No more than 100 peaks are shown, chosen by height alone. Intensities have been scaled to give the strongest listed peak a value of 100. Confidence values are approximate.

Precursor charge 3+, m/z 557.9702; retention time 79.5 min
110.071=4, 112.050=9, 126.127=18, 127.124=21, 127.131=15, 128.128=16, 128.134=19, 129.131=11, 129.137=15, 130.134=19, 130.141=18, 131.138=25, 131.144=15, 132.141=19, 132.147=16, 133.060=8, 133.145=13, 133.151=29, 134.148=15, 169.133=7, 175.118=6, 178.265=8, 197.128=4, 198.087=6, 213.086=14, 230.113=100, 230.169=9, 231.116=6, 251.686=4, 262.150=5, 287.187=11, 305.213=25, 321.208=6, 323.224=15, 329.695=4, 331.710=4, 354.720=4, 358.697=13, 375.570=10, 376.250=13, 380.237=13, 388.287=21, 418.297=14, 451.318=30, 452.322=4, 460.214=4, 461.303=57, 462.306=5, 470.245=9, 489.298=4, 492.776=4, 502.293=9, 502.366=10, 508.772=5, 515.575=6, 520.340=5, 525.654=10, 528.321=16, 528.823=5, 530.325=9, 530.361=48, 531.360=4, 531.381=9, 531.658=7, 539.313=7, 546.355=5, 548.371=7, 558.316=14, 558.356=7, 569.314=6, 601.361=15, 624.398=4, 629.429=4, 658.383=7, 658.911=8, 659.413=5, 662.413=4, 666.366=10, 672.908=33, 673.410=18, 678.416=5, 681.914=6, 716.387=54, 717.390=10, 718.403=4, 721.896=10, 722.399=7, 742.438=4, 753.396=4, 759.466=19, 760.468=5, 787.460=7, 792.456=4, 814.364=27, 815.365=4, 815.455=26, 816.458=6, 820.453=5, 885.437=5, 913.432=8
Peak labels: 230.113 is y2 +PN; 662.413 is y3 +K[TMTpro]; 331.710 is y3++; 759.466 is y4 +P; 380.237 is y4++; 376.250 is b1 +[TMTpro]-A; 814.364 is b5; 913.432 is b6 +V; 721.896 is b8++ +PK[TMTpro]; 213.086 is y2-NH3; 742.438 is y4-NH3; 502.293 is b3-H3PO4; 601.361 is b4-H3PO4; 716.387 is b5-H3PO4; 815.455 is b6-H3PO4; 672.908 is b8-H3PO4++; 885.437 is a6; 629.429 is internal-VPK[TMTpro]; 305.213 is cleaved tag; 126.127 is tag reporter; 127.124 is tag reporter; 127.131 is tag reporter; 128.128 is tag reporter; 128.134 is tag reporter; 129.131 is tag reporter; 129.137 is tag reporter; 130.134 is tag reporter; 130.141 is tag reporter; 131.138 is tag reporter; 131.144 is tag reporter; 132.141 is tag reporter; 132.147 is tag reporter; 133.145 is tag reporter; 133.151 is tag reporter; 134.148 is tag reporter; 231.116 is y2 iso1; 673.410 is b8-H3PO4++ iso1; 717.390 is b5-H3PO4 iso1; 722.399 is b8++ iso1; 760.468 is y4 iso1; 815.365 is b5 iso1; 816.458 is b6-H3PO4 iso1
Candidates: {"[TMTpro]-AGS[Phospho]VDVPK[TMTpro]PN": 0.99}
Modified residues: a TMTpro tag on the N-terminus, phosphorylation on S3 and a TMTpro tag on K8 | Formula: C58[13C]14H121N14[15N]4O24P | Calculated monoisotopic mass: 1670.8890 Da | Error: -0.1 ppm | Intensity explained: 58% | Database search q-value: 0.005 | Precursor neutral mass: 1670.889 Da | Residues the ladder does not order: G2-D5, P9-N10

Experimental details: Sample conditions: fraction: 1. For digestion, trypsin was used. Ion dissociation was performed by HCD.